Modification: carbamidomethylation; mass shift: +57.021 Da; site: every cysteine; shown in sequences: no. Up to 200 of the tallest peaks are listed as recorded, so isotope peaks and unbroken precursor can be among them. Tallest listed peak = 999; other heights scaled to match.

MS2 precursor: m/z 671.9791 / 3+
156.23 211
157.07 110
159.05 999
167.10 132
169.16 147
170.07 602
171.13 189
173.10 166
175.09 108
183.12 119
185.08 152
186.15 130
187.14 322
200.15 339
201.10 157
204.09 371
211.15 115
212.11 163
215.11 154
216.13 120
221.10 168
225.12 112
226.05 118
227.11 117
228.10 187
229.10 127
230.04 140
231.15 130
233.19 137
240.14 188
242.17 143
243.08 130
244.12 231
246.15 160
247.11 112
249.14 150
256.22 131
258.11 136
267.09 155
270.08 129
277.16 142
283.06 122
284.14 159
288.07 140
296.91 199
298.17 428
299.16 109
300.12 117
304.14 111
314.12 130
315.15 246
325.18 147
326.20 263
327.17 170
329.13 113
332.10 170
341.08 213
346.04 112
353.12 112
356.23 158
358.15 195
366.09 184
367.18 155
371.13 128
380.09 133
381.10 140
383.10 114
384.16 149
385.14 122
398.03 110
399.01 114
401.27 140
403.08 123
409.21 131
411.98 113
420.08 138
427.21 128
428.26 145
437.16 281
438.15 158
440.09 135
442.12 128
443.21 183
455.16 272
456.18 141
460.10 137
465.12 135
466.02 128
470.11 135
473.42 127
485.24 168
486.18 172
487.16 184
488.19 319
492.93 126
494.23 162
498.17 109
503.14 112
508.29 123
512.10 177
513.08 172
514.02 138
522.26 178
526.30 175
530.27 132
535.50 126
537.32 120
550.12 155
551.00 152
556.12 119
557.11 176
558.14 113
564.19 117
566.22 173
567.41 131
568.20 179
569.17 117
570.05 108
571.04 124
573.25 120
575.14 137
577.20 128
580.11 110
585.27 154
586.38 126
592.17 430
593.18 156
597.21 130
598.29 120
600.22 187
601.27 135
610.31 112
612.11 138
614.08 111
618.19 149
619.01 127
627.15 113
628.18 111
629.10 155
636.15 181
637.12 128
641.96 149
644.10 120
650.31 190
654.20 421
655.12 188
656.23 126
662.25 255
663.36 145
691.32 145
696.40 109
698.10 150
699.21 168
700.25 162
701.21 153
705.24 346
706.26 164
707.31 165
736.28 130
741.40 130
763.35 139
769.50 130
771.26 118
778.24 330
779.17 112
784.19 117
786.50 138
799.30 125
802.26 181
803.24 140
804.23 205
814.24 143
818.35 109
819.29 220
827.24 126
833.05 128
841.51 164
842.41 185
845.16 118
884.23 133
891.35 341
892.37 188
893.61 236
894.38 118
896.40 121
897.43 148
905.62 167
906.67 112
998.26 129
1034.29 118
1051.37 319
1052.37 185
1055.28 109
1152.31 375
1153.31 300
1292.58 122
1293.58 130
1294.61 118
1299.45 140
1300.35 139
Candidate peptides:
1) WQQGNTFTCSVLHEGLH (prob. 99%)
Molecular formula: C88H128N26O27S
Theoretical neutral mass: 2012.9163 Da
Error: -0.4 ppm
Explained intensity: 15%
Backbone bonds with an ion: 9 of 16
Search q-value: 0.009
Order not fixed by the main ion series: W1-Q3, G4-N5, S10-V11, E14-H17
Peak assignments: y4 (455.16), y5 (592.17), y6 (705.24), y8 (891.35), y9 (1051.37), y9^2+ (526.30), y10 (1152.31), y11 (1299.45), y11^2+ (650.31), y14^2+ (786.50), b5 (614.08), imm. W (159.05), y5 isotope (593.18), y6 isotope (706.26), y8 isotope (892.37), y9 isotope (1052.37), y10 isotope (1153.31), y11 isotope (1300.35)

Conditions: Origin (species): Plasmodium berghei ANKA. The sample: strain: ANKA; material: purified gametocytes; extract: co-immunoprecipitation, on-bead trypsin digest. For digestion, trypsin was used. Spectra from Orbitrap Fusion Lumos. Fragment m/z values are accurate only to about 0.5.